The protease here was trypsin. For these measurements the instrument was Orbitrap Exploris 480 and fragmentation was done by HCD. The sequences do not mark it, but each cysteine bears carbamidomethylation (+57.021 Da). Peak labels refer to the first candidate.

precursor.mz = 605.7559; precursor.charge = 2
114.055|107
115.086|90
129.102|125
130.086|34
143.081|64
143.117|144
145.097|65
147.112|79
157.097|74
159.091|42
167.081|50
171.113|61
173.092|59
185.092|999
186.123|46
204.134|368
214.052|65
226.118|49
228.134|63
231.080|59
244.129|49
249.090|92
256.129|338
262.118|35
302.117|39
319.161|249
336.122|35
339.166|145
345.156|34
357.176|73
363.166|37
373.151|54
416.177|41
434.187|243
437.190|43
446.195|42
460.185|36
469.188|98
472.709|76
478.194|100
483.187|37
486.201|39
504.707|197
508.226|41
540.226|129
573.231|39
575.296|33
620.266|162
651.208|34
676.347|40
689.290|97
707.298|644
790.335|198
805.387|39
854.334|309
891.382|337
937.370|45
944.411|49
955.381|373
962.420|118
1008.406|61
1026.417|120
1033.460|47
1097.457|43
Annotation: 114.055 = b1, 115.086 = internal-AA-28, 129.102 = y1-18, 130.086 = y1-17, 143.081 = internal-AA, 145.097 = internal-AT-28, 147.112 = y1, 157.097 = a2, 159.091 = W immonium, 167.081 = b2-18, 173.092 = internal-AT, 185.092 = b2, 186.123 = y2-18, 204.134 = y2, 226.118 = internal-AAT-18, 228.134 = a3, 231.080 = internal-TM[Oxidation]-18, 244.129 = internal-AAT, 249.090 = internal-TM[Oxidation], 256.129 = b3, 319.161 = y3, 336.122 = internal-TM[Oxidation]S, 339.166 = b4-18, 357.176 = b4, 416.177 = y4-18, 434.187 = y4, 446.195 = y8-64^2+, 469.188 = y8-18^2+, 478.194 = y8^2+, 486.201 = b5-18, 504.707 = y9-18^2+, 540.226 = y10-18^2+, 573.231 = b6-18, 620.266 = y5, 689.290 = y6-18, 707.298 = y6, 790.335 = y7-64, 854.334 = y7, 891.382 = y8-64, 937.370 = y8-18, 955.381 = y8, 962.420 = y9-64, 1008.406 = y9-18, 1026.417 = y9, 1033.460 = y10-64, 1097.457 = y10
First choice: [Acetyl]-AAATM[Oxidation]SWDDGK (0.99)
Modified residues: acetylation on the N-terminus and oxidation on M5 | Calculated mass: 1209.4972 Da | Precursor error: +0.0 ppm | Cleavages seen: 10 of 10 | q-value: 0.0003 | Precursor neutral mass: 1209.497 Da